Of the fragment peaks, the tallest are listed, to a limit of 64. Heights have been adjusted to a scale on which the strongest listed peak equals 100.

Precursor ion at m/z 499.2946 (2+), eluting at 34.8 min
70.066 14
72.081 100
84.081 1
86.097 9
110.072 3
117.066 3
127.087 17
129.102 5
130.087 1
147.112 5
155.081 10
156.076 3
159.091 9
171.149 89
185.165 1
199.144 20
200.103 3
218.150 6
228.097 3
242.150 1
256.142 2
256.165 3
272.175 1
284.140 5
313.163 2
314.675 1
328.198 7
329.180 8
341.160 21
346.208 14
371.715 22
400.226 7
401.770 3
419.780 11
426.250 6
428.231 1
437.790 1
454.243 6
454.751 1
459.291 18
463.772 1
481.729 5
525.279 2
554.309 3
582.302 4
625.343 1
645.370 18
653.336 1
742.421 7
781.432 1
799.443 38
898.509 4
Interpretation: VVGPWLQAK
Match confidence: tentative, 50%
Close rivals: VVGPWIQAK - tentative, 50%
Mass alone cannot separate the I and L versions.
Observed mass: 996.575 Da
Marked peaks (first sequence):
- 70.066: immonium P
- 72.081: immonium V
- 84.081: immonium K-NH3
- 86.097: immonium L/I
- 127.087: int(GP-CO)
- 129.102: y1-H2O
- 130.087: y1-NH3
- 147.112: y1
- 155.081: int(GP)
- 159.091: immonium W
- 171.149: a2
- 199.144: b2
- 200.103: int(QA)
- 218.150: y2
- 242.150: int(LQ)
- 256.142: int(PW-CO)
- 256.165: b3
- 284.140: int(PW)
- 314.675: y5-NH3++
- 328.198: y3-H2O
- 329.180: y3-NH3
- 341.160: int(GPW)
- 346.208: y3
- 371.715: y6++
- 400.226: y7++
- 428.231: int(WLQ)
- 454.243: int(GPWL)
- 459.291: y4
- 525.279: int(PWLQ)
- 645.370: y5
- 742.421: y6
- 799.443: y7
- 898.509: y8

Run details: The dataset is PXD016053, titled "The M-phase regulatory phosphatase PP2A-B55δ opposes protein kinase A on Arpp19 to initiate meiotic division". Sample organism: Xenopus laevis. Digested with trypsin. Instrument for these spectra: Q Exactive Plus.